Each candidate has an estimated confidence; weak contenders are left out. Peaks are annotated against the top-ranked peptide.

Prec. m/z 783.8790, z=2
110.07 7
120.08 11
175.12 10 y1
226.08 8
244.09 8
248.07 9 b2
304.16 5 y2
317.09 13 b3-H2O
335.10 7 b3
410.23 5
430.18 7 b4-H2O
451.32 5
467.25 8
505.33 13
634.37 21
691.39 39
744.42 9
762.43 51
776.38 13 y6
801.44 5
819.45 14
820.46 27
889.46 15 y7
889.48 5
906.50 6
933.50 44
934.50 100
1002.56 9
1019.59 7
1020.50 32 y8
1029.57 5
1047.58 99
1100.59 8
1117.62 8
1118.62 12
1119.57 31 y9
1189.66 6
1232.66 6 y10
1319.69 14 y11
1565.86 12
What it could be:
- SC[Carbamidomethyl]SIVMLTELEER, 0.99
Formula: C64H111N17O24S2; Calculated mass: 1565.7429 Da; Explained intensity: 23%; Cleavages seen: 8 of 12; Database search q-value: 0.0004; Source protein: Receptor-type tyrosine-protein phosphatase alpha (Ptpra, Q03348); Protein's organism: Rattus norvegicus; Order taken from the database: S1-C2, T8-E11

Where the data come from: Sample from Rattus norvegicus. Conditions of this sample: material: hippocampus; time: young adult (8 weeks old at start); tmt mix: ethanol gavage and water gavage rats; fraction: 8. Cleavage enzyme: trypsin. Instrument: Q Exactive HF.